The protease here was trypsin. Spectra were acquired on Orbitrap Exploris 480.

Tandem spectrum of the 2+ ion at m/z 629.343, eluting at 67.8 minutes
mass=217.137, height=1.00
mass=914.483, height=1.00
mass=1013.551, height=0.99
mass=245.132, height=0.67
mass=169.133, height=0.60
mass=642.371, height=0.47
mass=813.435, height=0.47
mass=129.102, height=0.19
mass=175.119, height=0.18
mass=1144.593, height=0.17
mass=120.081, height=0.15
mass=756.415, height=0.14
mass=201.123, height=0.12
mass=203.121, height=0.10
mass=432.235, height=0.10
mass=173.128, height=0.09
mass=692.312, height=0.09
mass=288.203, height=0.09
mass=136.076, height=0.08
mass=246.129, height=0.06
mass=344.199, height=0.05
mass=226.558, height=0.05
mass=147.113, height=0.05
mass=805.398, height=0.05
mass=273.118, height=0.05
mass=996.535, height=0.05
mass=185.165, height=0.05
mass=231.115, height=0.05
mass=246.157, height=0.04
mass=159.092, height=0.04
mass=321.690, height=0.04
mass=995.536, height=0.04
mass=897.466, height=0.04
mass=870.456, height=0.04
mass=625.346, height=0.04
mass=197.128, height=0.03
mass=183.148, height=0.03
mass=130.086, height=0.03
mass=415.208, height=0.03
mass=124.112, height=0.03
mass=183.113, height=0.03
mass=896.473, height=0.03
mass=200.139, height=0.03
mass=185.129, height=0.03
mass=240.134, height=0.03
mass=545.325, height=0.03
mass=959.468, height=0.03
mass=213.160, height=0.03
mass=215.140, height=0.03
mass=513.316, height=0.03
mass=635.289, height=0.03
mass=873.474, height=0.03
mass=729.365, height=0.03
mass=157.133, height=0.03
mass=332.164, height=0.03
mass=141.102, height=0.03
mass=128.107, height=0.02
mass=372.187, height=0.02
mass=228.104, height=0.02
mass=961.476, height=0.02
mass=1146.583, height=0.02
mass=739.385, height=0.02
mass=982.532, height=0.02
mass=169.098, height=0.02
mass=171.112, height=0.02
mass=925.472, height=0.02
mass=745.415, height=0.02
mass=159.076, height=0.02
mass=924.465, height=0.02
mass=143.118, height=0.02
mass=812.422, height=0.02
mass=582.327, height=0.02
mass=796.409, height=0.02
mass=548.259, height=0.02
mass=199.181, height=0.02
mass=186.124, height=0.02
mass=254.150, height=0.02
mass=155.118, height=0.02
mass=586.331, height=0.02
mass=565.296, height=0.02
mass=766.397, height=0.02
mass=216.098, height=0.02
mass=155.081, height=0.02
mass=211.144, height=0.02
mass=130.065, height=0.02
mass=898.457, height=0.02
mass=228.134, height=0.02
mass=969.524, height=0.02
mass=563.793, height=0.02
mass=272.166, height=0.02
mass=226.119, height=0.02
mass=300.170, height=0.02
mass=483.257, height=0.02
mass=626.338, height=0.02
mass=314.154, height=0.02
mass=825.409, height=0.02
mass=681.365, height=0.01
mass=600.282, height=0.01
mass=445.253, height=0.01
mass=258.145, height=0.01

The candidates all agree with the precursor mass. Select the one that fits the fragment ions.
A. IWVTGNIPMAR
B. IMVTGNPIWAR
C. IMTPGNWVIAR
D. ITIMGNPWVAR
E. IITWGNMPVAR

Choice B (IMVTGNPIWAR). Matched b and y ions stand at 4 for A, 13 for B, 5 for C, 4 for D and 3 for E.

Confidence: secure
Interpreted peaks:
- 159.076: int(TG)
- 159.092: immonium W
- 173.128: int(VT-CO)
- 175.119: y_1
- 183.113: int(VT-H2O)
- 183.148: int(PI-CO)
- 201.123: int(VT)
- 203.121: int(MV-CO)
- 211.144: int(PI)
- 217.137: a_2
- 231.115: int(MV)
- 240.134: int(VTG-H2O)
- 245.132: b_2
- 246.157: y_2
- 258.145: int(VTG)
- 273.118: int(TGN)
- 300.170: int(IW)
- 314.154: int(MVT-H2O)
- 321.690: y_5²⁺
- 332.164: int(MVT)
- 344.199: b_3
- 372.187: int(VTGN)
- 415.208: y_3-NH3
- 432.235: y_3
- 545.325: y_4
- 563.793: y_10-H2O²⁺
- 625.346: y_5-NH3
- 642.371: y_5
- 739.385: y_6-NH3
- 756.415: y_6
- 796.409: y_7-NH3
- 813.435: y_7
- 896.473: y_8-H2O
- 914.483: y_8
- 995.536: y_9-H2O
- 996.535: y_9-H2O 13C
- 1013.551: y_9
- 1144.593: y_10